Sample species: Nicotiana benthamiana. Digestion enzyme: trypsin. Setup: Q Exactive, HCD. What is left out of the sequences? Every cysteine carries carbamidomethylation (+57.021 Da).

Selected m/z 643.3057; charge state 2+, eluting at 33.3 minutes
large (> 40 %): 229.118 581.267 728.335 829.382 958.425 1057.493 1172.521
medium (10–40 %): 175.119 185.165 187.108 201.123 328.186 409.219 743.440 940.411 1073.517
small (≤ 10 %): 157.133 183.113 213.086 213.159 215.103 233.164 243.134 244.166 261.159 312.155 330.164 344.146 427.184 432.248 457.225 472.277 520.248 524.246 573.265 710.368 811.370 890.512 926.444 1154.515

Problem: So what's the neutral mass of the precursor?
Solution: Multiplying (m/z − 1.00728) by 2 gives a neutral mass of 1284.597 Da.

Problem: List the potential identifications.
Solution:
- IDVETFGDFSR (99%)

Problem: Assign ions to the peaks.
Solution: y1 +R at 175.119 | y3 +FS at 409.219 | y4 +D at 524.246 | y5 +G at 581.267 | y6 +F at 728.335 | y7 +T at 829.382 | y8 +E at 958.425 | y9 +V at 1057.493 | y10 +D at 1172.521 | b2 +ID at 229.118 | b3 +V at 328.186 | b4 +E at 457.225 | y7-H2O at 811.370 | y8-H2O at 940.411 | y9-H2O^2 at 520.248 | y10-H2O at 1154.515 | a2 at 201.123 | int. DV-CO at 187.108 | int. DV at 215.103 | int. VET-H2O at 312.155 | int. VET at 330.164 | int. DVE at 344.146

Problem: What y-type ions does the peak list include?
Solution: y1, y3, y4, y5, y6, y7, y8, y9 and y10.

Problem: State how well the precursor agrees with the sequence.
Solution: From the calculated m/z, 643.3066, an error of -1.4 ppm follows.

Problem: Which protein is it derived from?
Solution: Protein decapping 5 isoform X1 (LOC104230931, A0A1U7WQD6, Nicotiana sylvestris), residues 541 to 551; the same sequence is also encoded elsewhere (other genes: 2).